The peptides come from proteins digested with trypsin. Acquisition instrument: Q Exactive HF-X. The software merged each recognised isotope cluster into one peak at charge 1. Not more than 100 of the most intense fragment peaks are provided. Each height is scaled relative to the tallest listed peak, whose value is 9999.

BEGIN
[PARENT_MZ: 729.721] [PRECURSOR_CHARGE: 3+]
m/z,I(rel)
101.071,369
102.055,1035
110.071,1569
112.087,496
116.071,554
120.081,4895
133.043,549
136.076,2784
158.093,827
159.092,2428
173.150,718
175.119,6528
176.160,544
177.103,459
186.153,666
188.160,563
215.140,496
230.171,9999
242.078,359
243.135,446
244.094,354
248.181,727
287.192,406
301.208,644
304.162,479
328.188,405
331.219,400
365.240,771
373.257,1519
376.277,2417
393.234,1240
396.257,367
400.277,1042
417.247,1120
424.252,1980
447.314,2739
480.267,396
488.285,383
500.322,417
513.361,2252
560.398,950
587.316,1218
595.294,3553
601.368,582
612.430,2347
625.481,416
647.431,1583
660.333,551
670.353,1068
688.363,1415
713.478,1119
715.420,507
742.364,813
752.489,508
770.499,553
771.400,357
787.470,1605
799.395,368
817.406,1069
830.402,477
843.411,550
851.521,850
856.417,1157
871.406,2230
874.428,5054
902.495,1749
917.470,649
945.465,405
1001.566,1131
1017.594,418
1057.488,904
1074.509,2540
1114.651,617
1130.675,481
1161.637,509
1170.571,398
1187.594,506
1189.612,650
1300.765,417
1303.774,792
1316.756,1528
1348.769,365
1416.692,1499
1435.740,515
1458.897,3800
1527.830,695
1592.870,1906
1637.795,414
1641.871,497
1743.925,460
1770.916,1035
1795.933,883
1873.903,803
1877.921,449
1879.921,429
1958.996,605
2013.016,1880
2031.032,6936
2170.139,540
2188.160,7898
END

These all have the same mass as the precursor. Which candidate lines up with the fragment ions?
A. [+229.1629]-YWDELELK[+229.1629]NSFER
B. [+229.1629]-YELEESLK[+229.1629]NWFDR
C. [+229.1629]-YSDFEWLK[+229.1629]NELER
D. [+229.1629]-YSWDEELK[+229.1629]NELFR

[+229.1629]-YSDFEWLK[+229.1629]NELER, choice C.

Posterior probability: 0.99
Labelled peaks: 230.171: tag ion; 175.119: y1; 120.081: immonium F; 595.294: b3; 136.076: immonium Y; 159.092: immonium W; 871.406: b5; 1592.870: y10; 1316.756: y8; 393.234: b1; 417.247: y3; 102.055: immonium E; 1770.916: b10; 1057.488: b6; 158.093: y1-NH3; 742.364: b4; 365.240: a1; 1527.830: b8; 660.333: y5; 843.411: a5; 1641.871: b9; 112.087: immonium R-NH3; 1130.675: y7; 304.162: y2; 1017.594: y6; 1170.571: b7; 480.267: b2